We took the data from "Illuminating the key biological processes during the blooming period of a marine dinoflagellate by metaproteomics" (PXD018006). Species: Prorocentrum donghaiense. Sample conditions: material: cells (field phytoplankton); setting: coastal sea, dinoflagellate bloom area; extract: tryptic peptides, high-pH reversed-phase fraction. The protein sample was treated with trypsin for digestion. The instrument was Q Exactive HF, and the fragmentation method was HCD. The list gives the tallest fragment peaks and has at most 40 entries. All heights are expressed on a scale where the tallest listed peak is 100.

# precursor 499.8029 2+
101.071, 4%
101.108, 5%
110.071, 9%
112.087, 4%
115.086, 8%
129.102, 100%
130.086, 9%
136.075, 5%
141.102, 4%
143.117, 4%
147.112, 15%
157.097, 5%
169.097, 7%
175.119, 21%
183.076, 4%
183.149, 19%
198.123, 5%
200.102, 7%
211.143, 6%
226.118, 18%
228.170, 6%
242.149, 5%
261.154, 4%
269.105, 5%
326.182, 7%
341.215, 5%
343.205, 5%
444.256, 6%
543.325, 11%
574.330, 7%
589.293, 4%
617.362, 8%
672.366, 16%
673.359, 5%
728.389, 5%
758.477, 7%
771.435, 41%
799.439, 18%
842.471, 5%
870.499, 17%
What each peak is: y1 = 175.119 | y3 = 343.205 | y4 = 444.256 | y5 = 543.325 | y6 = 672.366 | y7 = 771.435 | y8 = 870.499 | b2 = 228.170 | y3-NH3 = 326.182 | b2-NH3 = 211.143 | a1 = 101.108 | R-NH3 immonium = 112.087
First choice: KVVEVTPAR
Match probability: 99%
Modified residues: none
Elemental formula: C44H79N13O13
Monoisotopic mass: 997.5920 Da
Mass error: -0.8 ppm
Measured neutral mass: 997.591 Da
Order not fixed by the main ion series: P7-A8